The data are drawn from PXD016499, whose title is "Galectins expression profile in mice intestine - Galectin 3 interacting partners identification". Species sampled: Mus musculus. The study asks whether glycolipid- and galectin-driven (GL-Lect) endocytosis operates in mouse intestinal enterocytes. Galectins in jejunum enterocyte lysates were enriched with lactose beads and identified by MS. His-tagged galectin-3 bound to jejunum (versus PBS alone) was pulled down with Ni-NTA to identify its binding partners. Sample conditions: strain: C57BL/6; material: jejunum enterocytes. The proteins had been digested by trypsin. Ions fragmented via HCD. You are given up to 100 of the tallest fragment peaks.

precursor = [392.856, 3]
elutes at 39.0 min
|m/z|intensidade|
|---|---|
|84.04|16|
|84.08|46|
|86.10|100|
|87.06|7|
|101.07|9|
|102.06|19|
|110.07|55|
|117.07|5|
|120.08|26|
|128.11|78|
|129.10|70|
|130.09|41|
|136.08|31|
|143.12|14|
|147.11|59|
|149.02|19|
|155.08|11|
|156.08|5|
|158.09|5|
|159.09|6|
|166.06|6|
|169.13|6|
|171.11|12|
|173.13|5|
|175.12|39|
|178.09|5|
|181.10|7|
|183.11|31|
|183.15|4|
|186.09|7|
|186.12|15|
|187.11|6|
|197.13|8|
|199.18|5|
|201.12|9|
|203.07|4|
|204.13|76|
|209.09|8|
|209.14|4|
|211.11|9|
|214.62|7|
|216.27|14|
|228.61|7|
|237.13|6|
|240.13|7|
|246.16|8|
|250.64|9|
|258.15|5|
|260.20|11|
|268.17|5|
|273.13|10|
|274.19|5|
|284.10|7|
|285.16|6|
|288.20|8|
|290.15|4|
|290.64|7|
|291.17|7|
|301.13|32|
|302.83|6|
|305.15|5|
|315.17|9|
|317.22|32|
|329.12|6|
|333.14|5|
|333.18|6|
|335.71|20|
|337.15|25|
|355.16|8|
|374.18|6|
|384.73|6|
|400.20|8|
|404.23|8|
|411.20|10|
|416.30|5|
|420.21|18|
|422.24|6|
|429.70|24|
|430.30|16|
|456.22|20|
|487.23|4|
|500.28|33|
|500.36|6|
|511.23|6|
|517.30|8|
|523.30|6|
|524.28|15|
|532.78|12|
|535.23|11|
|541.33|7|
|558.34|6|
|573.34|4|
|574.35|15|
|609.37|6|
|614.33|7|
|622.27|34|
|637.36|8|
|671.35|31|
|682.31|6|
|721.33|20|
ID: (ac)-LYHVSDSEGK (confidence 90%)
Chemical formula: C51H77N13O19
Calculated monoisotopic mass: 1175.5459 Da
Share of listed intensity explained: 51%
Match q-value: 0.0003
Protein match: Villin-1 (Vil1, Q62468)
Location: 255-264
Stretches of unproven order: none
Annotated peaks: 84.04 = immonium E-18, 84.08 = immonium K-17, 86.10 = immonium L/I, 102.06 = immonium E, 110.07 = immonium H, 128.11 = a1, 129.10 = y1-18, 130.09 = y1-17, 136.08 = immonium Y, 147.11 = y1, 186.12 = y2-18, 187.11 = y2-17, 204.13 = y2, 228.61 = b3^2, 291.17 = a2, 315.17 = y3-18, 333.18 = y3, 400.20 = internal-YHV, 420.21 = y4, 429.70 = y8^2, 456.22 = b3, 487.23 = internal-YHVS, 511.23 = y9^2, 535.23 = y5, 622.27 = y6, 721.33 = y7